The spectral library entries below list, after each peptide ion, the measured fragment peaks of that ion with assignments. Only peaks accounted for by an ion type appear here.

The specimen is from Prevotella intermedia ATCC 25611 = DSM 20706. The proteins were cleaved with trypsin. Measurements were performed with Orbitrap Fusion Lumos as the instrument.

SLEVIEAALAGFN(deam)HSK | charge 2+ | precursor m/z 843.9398
173.128 49 a2
183.113 5 b2-18
185.165 5 int VI-28
201.123 67 b2
213.160 4 int VI
225.098 10 int HS
229.118 11 int EV
234.145 11 y2
243.134 11 int LE
272.124 3 int EAA
302.171 3 a3
312.156 5 b3-18
314.171 4 int IEA
330.166 100 b3
340.125 3 int N(deam)HS
342.202 10 int LEV
353.193 10 y3-18
371.204 50 y3
385.209 6 int IEAA
401.240 10 a4
411.224 9 b4-18
429.235 41 b4
457.183 6 int GFN(deam)H
468.220 10 y4-18
471.245 3 int EVIE
486.231 27 y4
524.308 5 b5-18
542.319 6 b5
633.300 8 y5
671.362 3 b6
672.310 11 y6-18
690.321 32 y6
724.387 3 b7-18
742.398 5 b7
743.347 10 y7-18
761.359 32 y7
813.435 7 b8
856.431 7 y8-18
874.443 21 y8
927.470 6 y9-18
945.480 26 y9
998.506 7 y10-18
1016.517 28 y10
1127.548 14 y11-18
1145.560 35 y11
1240.631 6 y12-18
1241.634 7 y12-18+i
1258.644 24 y12
1259.645 27 y12+i
1357.712 4 y13
1358.714 7 y13+i
Conf.: very strong

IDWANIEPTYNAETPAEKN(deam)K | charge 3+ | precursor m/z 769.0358
129.102 20 y1-18
136.075 76 Imm-Y
147.113 13 y1
159.091 100 Imm-W
201.123 12 a2
229.117 19 b2
357.176 14 int NIE
372.167 11 int WAN
390.237 13 y3
415.197 20 b3
583.252 17 b5-17
600.275 15 b5
687.366 46 y6
713.360 11 b6
732.355 49 y13(2+)
787.870 11 y14-18(2+)
788.368 17 y14-17(2+)
917.454 19 y8
945.947 10 y17(2+)
988.488 21 y9
1102.540 26 y10
1265.591 15 y11
1463.699 58 y13
1592.732 12 y14
Conf.: very strong